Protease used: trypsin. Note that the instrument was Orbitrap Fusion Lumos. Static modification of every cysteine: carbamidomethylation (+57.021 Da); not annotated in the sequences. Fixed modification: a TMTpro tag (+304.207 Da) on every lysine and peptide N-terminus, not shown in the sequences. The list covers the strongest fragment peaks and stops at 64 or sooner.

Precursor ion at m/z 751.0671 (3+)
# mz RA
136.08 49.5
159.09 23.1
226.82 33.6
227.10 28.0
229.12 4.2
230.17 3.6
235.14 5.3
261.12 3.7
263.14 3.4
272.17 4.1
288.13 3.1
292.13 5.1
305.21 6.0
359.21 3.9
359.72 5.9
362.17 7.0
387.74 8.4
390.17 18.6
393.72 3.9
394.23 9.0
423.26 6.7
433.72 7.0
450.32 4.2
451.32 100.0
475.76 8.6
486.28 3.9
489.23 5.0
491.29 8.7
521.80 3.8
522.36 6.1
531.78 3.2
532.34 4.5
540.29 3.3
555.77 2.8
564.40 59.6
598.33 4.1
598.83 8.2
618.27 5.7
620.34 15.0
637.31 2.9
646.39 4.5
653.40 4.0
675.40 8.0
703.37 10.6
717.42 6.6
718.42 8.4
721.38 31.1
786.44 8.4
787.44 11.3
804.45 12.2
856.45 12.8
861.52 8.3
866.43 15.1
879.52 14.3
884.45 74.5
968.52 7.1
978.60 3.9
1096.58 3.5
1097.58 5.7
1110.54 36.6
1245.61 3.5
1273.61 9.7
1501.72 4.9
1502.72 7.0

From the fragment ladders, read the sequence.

The 3+ precursor ion, m/z 751.0671, has neutral mass 2250.179 Da.

Reading the y ions from the C-terminus, with water plus a proton (19.018) as the start:
y1 451.32: +432.30 = K(+304.21)
y2 564.40: +113.08 = L/I
y4 879.52: +315.12 = a gap that fits E + W (order open)
y5 978.60: +99.08 = V
Remaining mass between the last y ion and MH+: 1272.59 = a stretch that the mass alone does not identify

For the b series, read from the N-terminus and start from a proton (1.007):
b1 491.29: +490.28 = W with the terminal +304.21
b2 620.34: +129.05 = E
b3 721.38: +101.04 = T
b4 884.45: +163.07 = Y
b6 1110.54: +226.09 = a gap that fits E + P (order open)
b7 1273.61: +163.07 = Y
b9 1501.72: +228.11 = a gap that fits D + L/I, or E + V, or M + P (order open)
From the final b ion to the full peptide (MH+, water subtracted): 731.46 = a stretch that the mass alone does not identify

Between the cleavages of b 1501.72 and y 879.52, by the precursor mass: 129.05 = E
Between the cleavages of b 1501.72 and y 564.40, by the precursor mass: 186.07 = W

That gives WETY<gap 226.09>YVEWLK; these steps do not settle the rest. Mass does not tell L from I, so L stands for either.

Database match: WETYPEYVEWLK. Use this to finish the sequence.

PE weighs 226.095, for the gap of 226.09.
Total: 2250.186 Da calculated, 2250.179 Da from the precursor.

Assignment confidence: very high
Assignments: y1 451.32, b4 884.45, y2 564.40, imm Y 136.08, b6 1110.54, b3 721.38, internal PE 227.10, imm W 159.09, internal YPE 390.17, b4-H2O 866.43, b2 620.34, y4 879.52, a4 856.45, b3-H2O 703.37, b7 1273.61, b1 491.29, y4-H2O 861.52, b9 M+1 1502.72, internal TYP 362.17, cleaved tag 305.21, internal YV-CO 235.14, internal PEYV 489.23, b9 1501.72, internal VE 229.12, y5 978.60, internal YP 261.12, a7 1245.61, internal YV 263.14